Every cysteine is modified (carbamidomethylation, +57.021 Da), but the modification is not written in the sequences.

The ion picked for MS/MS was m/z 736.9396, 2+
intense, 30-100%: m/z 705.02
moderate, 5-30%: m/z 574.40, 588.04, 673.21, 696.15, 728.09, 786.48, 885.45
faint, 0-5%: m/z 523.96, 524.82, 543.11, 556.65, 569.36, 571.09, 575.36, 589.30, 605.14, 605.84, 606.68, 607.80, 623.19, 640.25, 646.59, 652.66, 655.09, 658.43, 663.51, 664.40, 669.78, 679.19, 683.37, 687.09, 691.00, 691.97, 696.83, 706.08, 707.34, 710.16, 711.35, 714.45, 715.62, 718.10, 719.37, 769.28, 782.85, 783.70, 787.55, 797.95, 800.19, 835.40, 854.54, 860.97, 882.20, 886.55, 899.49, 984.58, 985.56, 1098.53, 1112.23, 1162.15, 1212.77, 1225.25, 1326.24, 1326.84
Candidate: M[+15.9949]INNVVLVGRLTK
ID confidence: 0.90
Other contenders: M[+15.9949]INNVVLVGRITK [0.05]
Mods: oxidation on M1; Molecular formula: C64H117N19O18S; Precursor neutral mass: 1471.865 Da; Order not fixed by the main ion series: M1-I2, G9-K13
Peak assignments (first sequence): y(5) at 574.40; y(6) at 673.21; y(7) at 786.48; y(8) at 885.45; y(9) at 984.58; y(10) at 1098.53; y(11) at 1212.77; y(11)(2+) at 606.68; b(5) at 588.04; b(6) at 687.09; b(7) at 800.19; b(8)-NH3 at 882.20; y(5) iso1 at 575.36; y(7) iso1 at 787.55; y(8) iso1 at 886.55; y(9) iso1 at 985.56

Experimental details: The material is from Trichococcus patagoniensis. Sample details: strain: DSM 18806T; material: cells; treatment: growth at 0 °C; extract: French press lysate, in-gel tryptic digest; fraction: gel slice d. Cleavage enzyme: trypsin. Tandem mass spectra were obtained on LTQ Orbitrap by means of CID fragmentation. Fragment m/z values are accurate only to about 0.5.